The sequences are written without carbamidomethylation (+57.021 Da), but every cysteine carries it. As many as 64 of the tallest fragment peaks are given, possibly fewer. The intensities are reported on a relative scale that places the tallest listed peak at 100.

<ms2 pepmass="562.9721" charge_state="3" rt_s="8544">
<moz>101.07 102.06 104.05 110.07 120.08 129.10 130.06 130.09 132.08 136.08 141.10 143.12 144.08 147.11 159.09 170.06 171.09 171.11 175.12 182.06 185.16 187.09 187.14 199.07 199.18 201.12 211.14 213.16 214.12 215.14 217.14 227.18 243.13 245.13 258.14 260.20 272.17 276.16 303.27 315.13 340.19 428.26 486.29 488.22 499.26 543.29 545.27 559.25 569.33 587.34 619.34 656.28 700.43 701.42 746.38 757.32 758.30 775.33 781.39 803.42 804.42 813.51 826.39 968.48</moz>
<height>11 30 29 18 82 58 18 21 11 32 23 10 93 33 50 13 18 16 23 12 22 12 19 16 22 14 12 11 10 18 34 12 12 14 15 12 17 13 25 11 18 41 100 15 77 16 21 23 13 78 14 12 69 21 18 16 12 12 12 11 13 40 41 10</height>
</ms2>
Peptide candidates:
#1 MIENASEVLITPLEK (prob. 99%)
Modifications: none; Chemical formula: C74H127N17O25S; Monoisotopic mass: 1685.8910 Da; Share of listed intensity explained: 40%; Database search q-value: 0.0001; Measured neutral mass: 1685.894 Da; Residues whose order the peaks leave open: M1-I2, E3-N4, S6-E7, P12-L13
Peak identities: y4 at 486.29, y5 at 587.34, y6 at 700.43, y1-H2O at 129.10, y7 at 813.51, a2 at 217.14, y1 at 147.11, Imm-E at 102.06, Imm-M at 104.05, b5 at 559.25, y1-NH3 at 130.09, PLE internal at 340.19, b7-H2O at 757.32, b4 at 488.22, y2-H2O at 258.14, b2 at 245.13, y5-H2O at 569.33, y2 at 276.16, b7 at 775.33, b7-NH3 at 758.30, ENA internal at 315.13

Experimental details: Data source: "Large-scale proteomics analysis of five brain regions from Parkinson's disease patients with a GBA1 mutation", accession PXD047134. The sample was obtained from Homo sapiens. Conditions of this sample: material: brain tissue; clinical group: idiopathic Parkinson's disease. Enzymatic digestion was performed using trypsin. Fragmentation was carried out by HCD, with Q Exactive HF as the instrument.